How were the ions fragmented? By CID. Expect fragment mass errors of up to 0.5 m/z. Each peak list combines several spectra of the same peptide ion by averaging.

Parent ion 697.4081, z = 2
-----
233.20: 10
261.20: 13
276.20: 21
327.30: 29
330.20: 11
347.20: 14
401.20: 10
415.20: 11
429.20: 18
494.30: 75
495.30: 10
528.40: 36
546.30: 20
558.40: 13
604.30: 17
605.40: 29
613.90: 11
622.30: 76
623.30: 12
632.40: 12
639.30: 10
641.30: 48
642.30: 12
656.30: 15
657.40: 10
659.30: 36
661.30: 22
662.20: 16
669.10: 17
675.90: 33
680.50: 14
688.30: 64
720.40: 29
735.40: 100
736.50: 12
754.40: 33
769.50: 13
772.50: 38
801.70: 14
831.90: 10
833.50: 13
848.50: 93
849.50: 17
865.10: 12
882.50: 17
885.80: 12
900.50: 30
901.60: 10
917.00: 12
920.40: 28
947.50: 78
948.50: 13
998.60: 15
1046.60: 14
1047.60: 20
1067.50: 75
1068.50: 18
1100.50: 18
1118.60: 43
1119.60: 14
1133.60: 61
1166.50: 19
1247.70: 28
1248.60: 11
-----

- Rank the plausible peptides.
  FLSVVLIQFAEK
Est. probability: 99%

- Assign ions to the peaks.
  276.20 y2 | 347.20 y3 | 494.30 y4 | 622.30 y5 | 735.40 y6 | 848.50 y7 | 947.50 y8 | 1046.60 y9 | 1133.60 y10 | 261.20 b2 | 546.30 b5 | 659.30 b6 | 772.50 b7 | 900.50 b8 | 1047.60 b9 | 1118.60 b10 | 1247.70 b11 | 604.30 y5-H2O | 330.20 b3-H2O | 429.20 b4-H2O | 641.30 b6-H2O | 754.40 b7-H2O | 882.50 b8-H2O | 233.20 a2 | 688.30 parent-H2O²⁺ | 495.30 y4 isotope | 623.30 y5 isotope | 642.30 b6-H2O isotope | 736.50 y6 isotope | 849.50 y7 isotope | 901.60 b8 isotope | 948.50 y8 isotope | 1119.60 b10 isotope | 1248.60 b11 isotope

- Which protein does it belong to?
  U3 small nucleolar RNA-associated protein 10 (utp10, O60179), residues 975 to 986.

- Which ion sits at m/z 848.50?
  That's y7 at m/z 848.50, in other words the last 7 residues (LIQFAEK), charge 1+.

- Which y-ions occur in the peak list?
  y2, y3, y4, y5, y6, y7, y8, y9 and y10.